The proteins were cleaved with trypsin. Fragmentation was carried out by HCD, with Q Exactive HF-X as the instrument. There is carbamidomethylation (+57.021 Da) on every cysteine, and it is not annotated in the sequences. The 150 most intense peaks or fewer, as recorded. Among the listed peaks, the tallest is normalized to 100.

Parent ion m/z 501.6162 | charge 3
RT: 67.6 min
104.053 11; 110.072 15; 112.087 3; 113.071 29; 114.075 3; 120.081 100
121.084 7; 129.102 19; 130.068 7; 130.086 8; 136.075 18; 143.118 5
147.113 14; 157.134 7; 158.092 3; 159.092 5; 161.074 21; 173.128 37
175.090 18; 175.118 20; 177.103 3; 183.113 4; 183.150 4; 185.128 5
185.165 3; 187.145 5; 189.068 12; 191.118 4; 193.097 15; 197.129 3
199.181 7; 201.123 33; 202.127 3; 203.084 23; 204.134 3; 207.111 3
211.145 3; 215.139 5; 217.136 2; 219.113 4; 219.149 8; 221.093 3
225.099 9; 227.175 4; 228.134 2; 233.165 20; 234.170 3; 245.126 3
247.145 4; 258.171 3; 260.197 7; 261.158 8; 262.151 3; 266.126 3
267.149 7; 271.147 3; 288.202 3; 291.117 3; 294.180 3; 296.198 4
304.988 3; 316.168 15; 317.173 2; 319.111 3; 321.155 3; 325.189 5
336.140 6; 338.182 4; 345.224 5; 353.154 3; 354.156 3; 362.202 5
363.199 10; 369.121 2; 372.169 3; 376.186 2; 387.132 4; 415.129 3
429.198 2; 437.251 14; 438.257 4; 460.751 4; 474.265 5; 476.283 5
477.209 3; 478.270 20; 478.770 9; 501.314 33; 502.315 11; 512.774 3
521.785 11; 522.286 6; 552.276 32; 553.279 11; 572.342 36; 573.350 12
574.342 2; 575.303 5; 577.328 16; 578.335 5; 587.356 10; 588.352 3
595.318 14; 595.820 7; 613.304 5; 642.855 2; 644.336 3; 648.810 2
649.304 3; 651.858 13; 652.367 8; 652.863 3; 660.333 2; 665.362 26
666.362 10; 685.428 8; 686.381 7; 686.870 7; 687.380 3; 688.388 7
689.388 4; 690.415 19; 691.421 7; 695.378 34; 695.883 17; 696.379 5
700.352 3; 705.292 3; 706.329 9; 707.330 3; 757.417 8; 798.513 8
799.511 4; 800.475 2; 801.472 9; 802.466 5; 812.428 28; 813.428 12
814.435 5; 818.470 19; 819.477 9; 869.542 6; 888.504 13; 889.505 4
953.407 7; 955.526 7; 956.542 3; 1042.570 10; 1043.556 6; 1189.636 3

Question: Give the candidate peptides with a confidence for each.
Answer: ISLFSHQLTITSR - very high

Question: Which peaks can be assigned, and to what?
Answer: 110.07 [Imm-H], 112.09 [Imm-R-NH3], 120.08 [Imm-F], 121.08 [Imm-F isotope], 158.09 [y1-NH3], 173.13 [a2], 175.12 [y1], 183.11 [b2-H2O], 201.12 [b2], 202.13 [b2 isotope], 245.13 [y2-NH3], 262.15 [y2], 296.20 [b3-H2O], 353.15 [int. SHQ], 354.16 [int. FSH-H2O], 363.20 [y3], 372.17 [int. FSH], 476.28 [y4], 478.27 [y8++], 478.77 [y8++ isotope], 512.77 [y9-H2O++], 521.79 [y9++], 522.29 [y9++ isotope], 577.33 [y5], 578.34 [y5 isotope], 595.32 [y10++], 595.82 [y10++ isotope], 642.86 [y11-H2O++], 651.86 [y11++], 686.87 [y12-NH3++], 690.42 [y6], 691.42 [y6 isotope], 695.38 [y12++], 695.88 [y12++ isotope], 696.38 [y12++ 2nd isotope], 818.47 [y7], 819.48 [y7 isotope], 955.53 [y8], 1042.57 [y9], 1189.64 [y10]

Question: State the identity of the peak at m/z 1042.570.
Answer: Identity of m/z 1042.570: y9 - the last 9 residues (SHQLTITSR), charge 1+.

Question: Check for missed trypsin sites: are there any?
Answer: Zero.

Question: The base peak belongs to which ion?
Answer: m/z 120.081 = Imm-F; the immonium ion of phenylalanine.

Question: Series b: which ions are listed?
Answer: b2.